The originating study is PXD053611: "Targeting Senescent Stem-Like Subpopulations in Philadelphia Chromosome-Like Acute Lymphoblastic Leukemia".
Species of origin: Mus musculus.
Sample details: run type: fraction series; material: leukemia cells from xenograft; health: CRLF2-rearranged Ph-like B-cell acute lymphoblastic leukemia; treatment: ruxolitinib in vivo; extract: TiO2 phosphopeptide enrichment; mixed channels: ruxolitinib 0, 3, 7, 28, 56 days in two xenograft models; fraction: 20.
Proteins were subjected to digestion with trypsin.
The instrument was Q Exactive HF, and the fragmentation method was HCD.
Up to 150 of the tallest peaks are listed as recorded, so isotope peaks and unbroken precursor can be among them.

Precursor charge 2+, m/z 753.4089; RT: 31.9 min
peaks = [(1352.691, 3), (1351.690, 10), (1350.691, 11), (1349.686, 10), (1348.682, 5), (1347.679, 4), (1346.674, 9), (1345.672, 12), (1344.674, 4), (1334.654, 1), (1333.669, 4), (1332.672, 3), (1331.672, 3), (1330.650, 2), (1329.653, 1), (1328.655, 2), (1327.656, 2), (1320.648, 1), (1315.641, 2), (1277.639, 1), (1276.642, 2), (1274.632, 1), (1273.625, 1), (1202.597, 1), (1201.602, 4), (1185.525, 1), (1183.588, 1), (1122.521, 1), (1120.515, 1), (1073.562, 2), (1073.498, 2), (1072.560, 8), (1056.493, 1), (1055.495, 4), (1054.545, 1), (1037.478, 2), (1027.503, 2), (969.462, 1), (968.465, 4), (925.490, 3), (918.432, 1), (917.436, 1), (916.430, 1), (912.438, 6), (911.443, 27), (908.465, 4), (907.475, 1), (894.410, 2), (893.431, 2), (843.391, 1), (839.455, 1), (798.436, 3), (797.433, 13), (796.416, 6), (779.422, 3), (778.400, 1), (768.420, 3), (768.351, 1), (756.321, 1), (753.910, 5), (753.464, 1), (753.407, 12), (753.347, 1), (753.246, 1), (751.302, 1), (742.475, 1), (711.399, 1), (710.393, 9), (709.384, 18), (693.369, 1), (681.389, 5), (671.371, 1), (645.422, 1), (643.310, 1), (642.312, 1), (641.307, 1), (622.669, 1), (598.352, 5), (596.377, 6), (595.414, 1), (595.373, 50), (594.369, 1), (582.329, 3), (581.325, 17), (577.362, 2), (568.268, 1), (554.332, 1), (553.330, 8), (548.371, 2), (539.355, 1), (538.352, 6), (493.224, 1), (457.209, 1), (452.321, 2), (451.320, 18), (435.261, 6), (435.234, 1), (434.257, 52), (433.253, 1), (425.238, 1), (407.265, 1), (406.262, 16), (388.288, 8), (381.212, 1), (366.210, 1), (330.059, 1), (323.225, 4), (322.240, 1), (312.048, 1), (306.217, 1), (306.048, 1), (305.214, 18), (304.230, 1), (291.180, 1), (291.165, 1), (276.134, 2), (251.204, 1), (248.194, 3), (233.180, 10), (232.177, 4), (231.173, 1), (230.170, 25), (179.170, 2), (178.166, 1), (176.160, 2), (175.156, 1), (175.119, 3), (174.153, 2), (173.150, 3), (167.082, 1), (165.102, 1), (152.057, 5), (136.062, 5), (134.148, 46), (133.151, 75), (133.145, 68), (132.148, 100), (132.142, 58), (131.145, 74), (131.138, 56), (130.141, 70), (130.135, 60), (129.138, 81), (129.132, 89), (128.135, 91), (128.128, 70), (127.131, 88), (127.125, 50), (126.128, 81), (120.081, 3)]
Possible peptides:
#1 [TMTpro]-EFQSDGSK[TMTpro] - secure
Modified residues: a TMTpro tag on the N-terminus and a TMTpro tag on K8
Elemental formula: C53[13C]14H106N12[15N]4O22
Precursor mass error: +0.9 ppm
Share of listed intensity explained: 87%
Stretches of unproven order: none
Ion assignments: 120.081 -> immonium F | 126.128 -> reporter ion | 127.125 -> reporter ion | 127.131 -> reporter ion | 128.128 -> reporter ion | 128.135 -> reporter ion | 129.132 -> reporter ion | 129.138 -> reporter ion | 130.135 -> reporter ion | 130.141 -> reporter ion | 131.138 -> reporter ion | 131.145 -> reporter ion | 132.142 -> reporter ion | 132.148 -> reporter ion | 133.145 -> reporter ion | 133.151 -> reporter ion | 134.148 -> reporter ion | 276.134 -> FQ internal | 305.214 -> cleaved tag | 306.217 -> cleaved tag isotope | 406.262 -> a1 | 407.265 -> a1 isotope | 434.257 -> b1 | 435.261 -> b1 isotope | 451.320 -> y1 | 452.321 -> y1 isotope | 538.352 -> y2 | 539.355 -> y2 isotope | 553.330 -> a2 | 554.332 -> a2 isotope | 577.362 -> y3-H2O | 581.325 -> b2 | 582.329 -> b2 isotope | 595.373 -> y3 | 596.377 -> y3 isotope | 681.389 -> a3 | 693.369 -> y4-NH3 | 709.384 -> b3 | 710.393 -> b3 isotope | 711.399 -> b3 2nd isotope | 753.407 -> precursor++ | 753.910 -> precursor++ isotope | 768.420 -> a4 | 778.400 -> b4-H2O | 779.422 -> y5-H2O | 796.416 -> b4 | 797.433 -> y5 | 798.436 -> y5 isotope | 893.431 -> b5-H2O | 894.410 -> b5-NH3 | 907.475 -> y6-H2O | 908.465 -> y6-NH3 | 911.443 -> b5 | 912.438 -> b5 isotope | 925.490 -> y6 | 968.465 -> b6 | 969.462 -> b6 isotope | 1027.503 -> a7 | 1037.478 -> b7-H2O | 1054.545 -> y7-H2O | 1055.495 -> b7 | 1056.493 -> b7 isotope | 1072.560 -> y7 | 1073.562 -> y7 isotope